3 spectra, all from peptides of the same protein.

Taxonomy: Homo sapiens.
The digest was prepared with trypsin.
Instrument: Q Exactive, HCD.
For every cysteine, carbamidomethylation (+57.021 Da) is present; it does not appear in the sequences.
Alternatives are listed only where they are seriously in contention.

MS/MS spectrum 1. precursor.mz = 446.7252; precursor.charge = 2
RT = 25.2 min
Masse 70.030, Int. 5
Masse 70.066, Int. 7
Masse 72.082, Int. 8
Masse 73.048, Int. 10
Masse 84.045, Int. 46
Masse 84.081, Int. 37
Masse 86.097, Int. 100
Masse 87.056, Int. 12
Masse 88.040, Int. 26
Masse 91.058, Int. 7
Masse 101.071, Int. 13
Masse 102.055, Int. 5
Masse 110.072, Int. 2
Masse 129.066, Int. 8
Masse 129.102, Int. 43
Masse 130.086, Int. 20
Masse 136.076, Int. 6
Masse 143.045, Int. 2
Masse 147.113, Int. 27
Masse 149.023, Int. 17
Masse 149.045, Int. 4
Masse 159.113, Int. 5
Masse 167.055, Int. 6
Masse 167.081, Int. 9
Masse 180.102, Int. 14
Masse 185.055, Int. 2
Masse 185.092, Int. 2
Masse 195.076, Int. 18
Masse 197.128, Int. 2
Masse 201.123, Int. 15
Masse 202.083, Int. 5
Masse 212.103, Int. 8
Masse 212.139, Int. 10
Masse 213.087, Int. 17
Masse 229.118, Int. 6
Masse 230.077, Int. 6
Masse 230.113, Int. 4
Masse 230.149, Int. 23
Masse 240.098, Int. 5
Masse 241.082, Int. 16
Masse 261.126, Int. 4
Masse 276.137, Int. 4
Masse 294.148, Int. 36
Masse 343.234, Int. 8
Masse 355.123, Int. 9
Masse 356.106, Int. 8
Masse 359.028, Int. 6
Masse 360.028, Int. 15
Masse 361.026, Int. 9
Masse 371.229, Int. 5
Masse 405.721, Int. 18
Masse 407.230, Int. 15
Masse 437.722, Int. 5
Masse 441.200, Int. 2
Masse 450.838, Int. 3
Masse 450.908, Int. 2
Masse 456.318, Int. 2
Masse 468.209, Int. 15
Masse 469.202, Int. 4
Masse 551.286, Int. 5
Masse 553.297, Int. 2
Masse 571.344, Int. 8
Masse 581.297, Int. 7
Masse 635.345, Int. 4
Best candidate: QEDLIM[Oxidation]K (0.99)
Identified fragments:
| m/z | ion |
|---|---|
| 86.10 | imm. L/I |
| 84.05 | imm. E-H2O |
| 129.10 | y1-H2O+ |
| 84.08 | imm. K-NH3 |
| 294.15 | y2+ |
| 147.11 | y1+ |
| 88.04 | imm. D |
| 230.15 | y2-CH4SO+ |
| 130.09 | y1-NH3+ |
| 241.08 | b2-NH3+ |
| 407.23 | y3+ |
| 468.21 | b4-H2O+ |
| 101.07 | a1+ |
| 355.12 | b3-H2O+ |
| 343.23 | y3-CH4SO+ |
| 356.11 | b3-NH3+ |
| 571.34 | y5-CH4SO+ |
| 581.30 | b5-H2O+ |
| 102.06 | imm. E |
| 437.72 | p-H2O++ |
| 240.10 | b2-H2O+ |
| 469.20 | b4-NH3+ |
| 230.11 | a2+ |
| 276.14 | y2-H2O+ |
| 635.35 | y5+ |
| 456.32 | y4-CH4SO+ |

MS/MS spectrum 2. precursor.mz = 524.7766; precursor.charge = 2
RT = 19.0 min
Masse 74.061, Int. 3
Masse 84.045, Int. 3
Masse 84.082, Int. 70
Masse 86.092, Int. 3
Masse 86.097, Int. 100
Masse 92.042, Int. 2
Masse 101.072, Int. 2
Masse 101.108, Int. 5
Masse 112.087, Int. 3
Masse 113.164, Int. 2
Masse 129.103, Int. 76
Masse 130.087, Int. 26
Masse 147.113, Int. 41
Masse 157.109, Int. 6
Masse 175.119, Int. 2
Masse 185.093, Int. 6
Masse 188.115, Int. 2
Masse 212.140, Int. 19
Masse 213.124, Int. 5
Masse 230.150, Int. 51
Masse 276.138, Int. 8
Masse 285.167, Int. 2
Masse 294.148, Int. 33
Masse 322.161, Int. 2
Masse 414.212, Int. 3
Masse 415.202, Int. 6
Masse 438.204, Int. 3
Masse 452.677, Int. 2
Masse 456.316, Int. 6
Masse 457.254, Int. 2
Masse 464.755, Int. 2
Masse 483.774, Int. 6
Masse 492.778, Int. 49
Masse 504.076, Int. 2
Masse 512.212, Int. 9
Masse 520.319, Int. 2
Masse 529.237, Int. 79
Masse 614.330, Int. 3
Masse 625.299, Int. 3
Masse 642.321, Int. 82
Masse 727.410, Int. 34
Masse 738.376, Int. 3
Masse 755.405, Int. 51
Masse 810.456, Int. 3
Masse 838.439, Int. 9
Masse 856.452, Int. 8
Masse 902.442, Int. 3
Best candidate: RQEDLIM[Oxidation]K (0.99)
Identified fragments:
| m/z | ion |
|---|---|
| 86.10 | imm. L/I |
| 642.32 | b5+ |
| 529.24 | b4+ |
| 129.10 | y1-H2O+ |
| 84.08 | imm. K-NH3 |
| 230.15 | y2-CH4SO+ |
| 755.41 | b6+ |
| 492.78 | p-CH4SO++ |
| 147.11 | y1+ |
| 727.41 | a6+ |
| 294.15 | y2+ |
| 130.09 | y1-NH3+ |
| 512.21 | b4-NH3+ |
| 838.44 | b7-CH4SO+ |
| 276.14 | y2-H2O+ |
| 456.32 | y4-CH4SO+ |
| 101.11 | imm. K |
| 625.30 | b5-NH3+ |
| 112.09 | imm. R-NH3 |
| 614.33 | a5+ |
| 414.21 | b3+ |
| 84.05 | imm. E-H2O |
| 738.38 | b6-NH3+ |
| 902.44 | b7+ |
| 285.17 | b2+ |
| 520.32 | y4+ |
| 101.07 | imm. Q |

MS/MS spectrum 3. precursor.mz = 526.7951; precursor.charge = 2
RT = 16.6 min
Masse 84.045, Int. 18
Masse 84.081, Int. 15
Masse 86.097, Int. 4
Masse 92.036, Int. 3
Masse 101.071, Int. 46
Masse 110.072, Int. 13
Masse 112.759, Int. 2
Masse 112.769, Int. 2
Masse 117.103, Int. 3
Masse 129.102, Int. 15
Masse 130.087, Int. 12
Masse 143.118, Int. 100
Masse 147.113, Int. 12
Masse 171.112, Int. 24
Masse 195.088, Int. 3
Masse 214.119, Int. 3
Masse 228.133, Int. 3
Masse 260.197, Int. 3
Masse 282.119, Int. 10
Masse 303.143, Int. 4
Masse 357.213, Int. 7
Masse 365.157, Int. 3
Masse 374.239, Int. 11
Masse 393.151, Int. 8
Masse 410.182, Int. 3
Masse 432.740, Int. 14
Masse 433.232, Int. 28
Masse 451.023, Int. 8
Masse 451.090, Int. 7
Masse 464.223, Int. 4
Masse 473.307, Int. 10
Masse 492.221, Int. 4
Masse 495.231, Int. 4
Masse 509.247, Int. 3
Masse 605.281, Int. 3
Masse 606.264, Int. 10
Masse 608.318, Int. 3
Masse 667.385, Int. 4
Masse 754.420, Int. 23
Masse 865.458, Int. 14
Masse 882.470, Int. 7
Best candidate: AVQSGHVNLK (0.99)
Identified fragments:
| m/z | ion |
|---|---|
| 143.12 | a2+ |
| 101.07 | imm. Q |
| 433.23 | y8-NH3++ |
| 171.11 | b2+ |
| 754.42 | y7+ |
| 84.05 | imm. Q-NH3 |
| 84.08 | imm. K-NH3 |
| 129.10 | y1-H2O+ |
| 865.46 | y8-NH3+ |
| 432.74 | y8-H2O++ |
| 110.07 | imm. H |
| 147.11 | y1+ |
| 130.09 | y1-NH3+ |
| 374.24 | y3+ |
| 473.31 | y4+ |
| 282.12 | int(SGH) |
| 357.21 | y3-NH3+ |
| 882.47 | y8+ |
| 667.39 | y6+ |
| 86.10 | imm. L/I |
| 260.20 | y2+ |
| 228.13 | int(VQ) |
| 195.09 | int(GH) |
| 214.12 | int(VN) |

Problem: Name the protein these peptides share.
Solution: Transcription initiation factor TFIID subunit 7 (TAF7, Q15545).

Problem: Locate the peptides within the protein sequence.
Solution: AVQSGHVNLK (31-40), RQEDLIMK (301-308), QEDLIMK (302-308).

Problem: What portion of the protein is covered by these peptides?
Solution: Residues covered: 18; residues in the protein: 349; coverage: 5%.